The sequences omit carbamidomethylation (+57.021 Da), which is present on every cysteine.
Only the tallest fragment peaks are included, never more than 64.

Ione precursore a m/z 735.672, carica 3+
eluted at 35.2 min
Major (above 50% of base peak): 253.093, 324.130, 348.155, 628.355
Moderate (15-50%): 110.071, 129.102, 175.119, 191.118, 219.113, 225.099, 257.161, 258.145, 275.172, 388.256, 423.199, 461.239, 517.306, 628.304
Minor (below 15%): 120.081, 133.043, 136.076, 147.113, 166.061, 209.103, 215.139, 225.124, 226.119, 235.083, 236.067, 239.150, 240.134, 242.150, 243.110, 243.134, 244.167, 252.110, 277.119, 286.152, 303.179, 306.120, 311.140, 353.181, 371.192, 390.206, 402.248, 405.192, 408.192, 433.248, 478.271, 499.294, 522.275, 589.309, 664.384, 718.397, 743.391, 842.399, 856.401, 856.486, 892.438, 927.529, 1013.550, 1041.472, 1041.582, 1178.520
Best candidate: N(deam)HAVVCQGCHNAIDPEVQR (prob. 90%)
Modified residues: deamidation on N1
Molecular formula: C89H141N31O31S2
Calculated monoisotopic mass: 2203.9851 Da
Explained intensity: 25%
Protein match: Testin (TES, Q9UGI8)
Location: 356-374
Assignments: b2 = 253.093, b3 = 324.130, a2 = 225.099, y1 = 175.119, b4 = 423.199, imm. H = 110.071, b2-NH3 = 236.067, b3-H2O = 306.120, b2-H2O = 235.083, y3 = 402.248, b4-H2O = 405.192, y2 = 303.179, y2-NH3 = 286.152, imm. C(cam) = 133.043

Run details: This sample is of Homo sapiens origin. The sample: clinical group: histologically normal; time: adult; material: colon; extract: SDS-PAGE gel protein fractionation; method: gel fractionation, LTQ Orbitrap Elite; fraction: 15. The digesting enzyme was trypsin. Note that fragmentation was by HCD.